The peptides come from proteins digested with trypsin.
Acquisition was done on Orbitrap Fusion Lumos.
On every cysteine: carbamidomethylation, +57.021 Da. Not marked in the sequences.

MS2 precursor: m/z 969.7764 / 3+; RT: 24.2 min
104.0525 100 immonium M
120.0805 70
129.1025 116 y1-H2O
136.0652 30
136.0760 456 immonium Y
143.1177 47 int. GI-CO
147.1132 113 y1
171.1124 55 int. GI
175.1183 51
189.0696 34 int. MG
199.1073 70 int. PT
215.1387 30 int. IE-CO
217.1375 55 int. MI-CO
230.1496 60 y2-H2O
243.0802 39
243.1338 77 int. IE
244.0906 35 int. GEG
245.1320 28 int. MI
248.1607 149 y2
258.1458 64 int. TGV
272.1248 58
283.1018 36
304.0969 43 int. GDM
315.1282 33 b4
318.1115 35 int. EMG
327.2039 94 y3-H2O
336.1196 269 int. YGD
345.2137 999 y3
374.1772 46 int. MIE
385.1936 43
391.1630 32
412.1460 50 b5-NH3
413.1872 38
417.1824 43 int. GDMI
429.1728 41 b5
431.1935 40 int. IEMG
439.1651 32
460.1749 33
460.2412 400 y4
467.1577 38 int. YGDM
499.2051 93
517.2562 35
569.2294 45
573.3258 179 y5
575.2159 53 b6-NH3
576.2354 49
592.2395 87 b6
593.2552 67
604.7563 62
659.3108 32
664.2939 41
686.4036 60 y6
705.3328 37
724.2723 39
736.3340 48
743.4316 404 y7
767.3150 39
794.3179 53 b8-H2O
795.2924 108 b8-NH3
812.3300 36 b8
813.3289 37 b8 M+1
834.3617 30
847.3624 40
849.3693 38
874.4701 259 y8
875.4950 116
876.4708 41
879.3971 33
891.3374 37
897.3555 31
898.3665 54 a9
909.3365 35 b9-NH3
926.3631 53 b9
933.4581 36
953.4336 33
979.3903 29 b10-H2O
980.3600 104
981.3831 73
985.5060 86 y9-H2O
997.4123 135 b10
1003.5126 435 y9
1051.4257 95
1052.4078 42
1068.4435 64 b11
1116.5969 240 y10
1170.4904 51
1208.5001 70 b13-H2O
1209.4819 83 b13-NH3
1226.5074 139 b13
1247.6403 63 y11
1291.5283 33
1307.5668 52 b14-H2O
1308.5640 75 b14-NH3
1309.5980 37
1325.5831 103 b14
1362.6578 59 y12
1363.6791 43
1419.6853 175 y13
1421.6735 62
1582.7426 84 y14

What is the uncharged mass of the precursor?
Neutral mass: 2906.307 Da; formula: (m/z − 1.00728) × 3.

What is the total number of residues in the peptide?
It has 28 residues.

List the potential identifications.
AGEGNYGYNAATGVYGDMIEMGILDPTK
Est. probability: 99%
Next best: none close

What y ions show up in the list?
y1, y2, y3, y4, y5, y6, y7, y8, y9, y10, y11, y12, y13 and y14.

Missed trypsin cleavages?
Missed sites: 0.